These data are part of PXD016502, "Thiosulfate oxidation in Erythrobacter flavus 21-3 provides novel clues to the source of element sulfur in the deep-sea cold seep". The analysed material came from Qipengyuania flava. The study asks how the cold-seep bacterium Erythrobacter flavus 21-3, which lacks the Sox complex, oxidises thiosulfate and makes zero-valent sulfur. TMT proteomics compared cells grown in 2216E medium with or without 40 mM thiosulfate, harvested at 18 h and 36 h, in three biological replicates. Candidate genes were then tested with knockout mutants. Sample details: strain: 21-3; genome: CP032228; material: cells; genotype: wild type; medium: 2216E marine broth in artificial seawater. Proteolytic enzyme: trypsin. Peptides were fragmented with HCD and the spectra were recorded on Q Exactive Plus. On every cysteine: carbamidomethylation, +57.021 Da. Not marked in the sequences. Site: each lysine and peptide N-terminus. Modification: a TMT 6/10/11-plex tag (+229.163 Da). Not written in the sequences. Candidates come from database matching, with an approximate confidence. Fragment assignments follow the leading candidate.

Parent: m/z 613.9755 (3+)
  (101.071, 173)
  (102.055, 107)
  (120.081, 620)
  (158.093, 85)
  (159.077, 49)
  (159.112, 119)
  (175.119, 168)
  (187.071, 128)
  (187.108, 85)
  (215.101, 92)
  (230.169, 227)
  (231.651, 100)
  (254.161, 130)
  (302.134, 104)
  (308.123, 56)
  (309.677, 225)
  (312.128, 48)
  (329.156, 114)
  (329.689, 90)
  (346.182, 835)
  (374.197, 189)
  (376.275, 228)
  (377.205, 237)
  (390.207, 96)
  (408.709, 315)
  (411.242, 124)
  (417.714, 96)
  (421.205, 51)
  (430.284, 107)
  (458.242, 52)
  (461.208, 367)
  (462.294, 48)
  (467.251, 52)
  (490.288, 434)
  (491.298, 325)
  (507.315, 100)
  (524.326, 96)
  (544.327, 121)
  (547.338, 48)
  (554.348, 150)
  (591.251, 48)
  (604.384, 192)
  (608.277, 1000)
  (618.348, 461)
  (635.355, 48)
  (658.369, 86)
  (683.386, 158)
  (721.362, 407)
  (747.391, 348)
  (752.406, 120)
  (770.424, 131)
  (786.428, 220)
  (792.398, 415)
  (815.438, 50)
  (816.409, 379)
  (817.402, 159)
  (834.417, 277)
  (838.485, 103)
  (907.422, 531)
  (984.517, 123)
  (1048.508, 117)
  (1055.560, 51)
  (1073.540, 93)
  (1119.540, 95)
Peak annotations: 175.119 y1 +R, 346.182 y3 +NG, 461.208 y4 +D, 608.277 y5 +F, 721.362 y6 +L, 792.398 y7 +A, 907.422 y8 +D, 377.205 b1 +M[Oxidation], 490.288 b2 +L, 618.348 b3 +Q, 747.391 b4 +E, 834.417 b5 +S, 1048.508 b7 +VD, 1119.540 b8 +A, 158.093 y1-NH3, 329.156 y3-NH3, 591.251 y5-NH3, 554.348 b3-CH4SO, 683.386 b4-CH4SO, 770.424 b5-CH4SO, 816.409 b5-H2O, 817.402 b5-NH3, 984.517 b7-CH4SO, 1055.560 b8-CH4SO, 462.294 a2, 159.077 internal-DA-CO, 159.112 internal-SV-CO, 187.071 internal-DA, 187.108 internal-SV, 215.101 internal-VD, 302.134 internal-SVD, 101.071 Q immonium, 102.055 E immonium, 120.081 F immonium, 230.169 whole tag
Proposed sequence: M[Oxidation]LQESVDALFDNGR
Reliability: very high
Could also be: none in contention
Elemental formula: C75[13C]4H127N20[15N]O27S; Monoisotopic mass: 1838.9036 Da; Cleavages seen: 12 of 13; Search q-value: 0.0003; From protein: DNA-directed RNA polymerase subunit beta' (rpoC, A0A3T1CE65); Taxon: Qipengyuania flava; Neutral mass: 1838.905 Da; Order not fixed by the main ion series: N12-G13
Probable co-eluting peptide: SLNNQFASFIDK (3+, m/z 614.68): 376.275 y1, 430.284 b2, 491.298 y2, 544.327 b3, 604.384 y3, 658.369 b4, 786.428 b5, 838.485 y5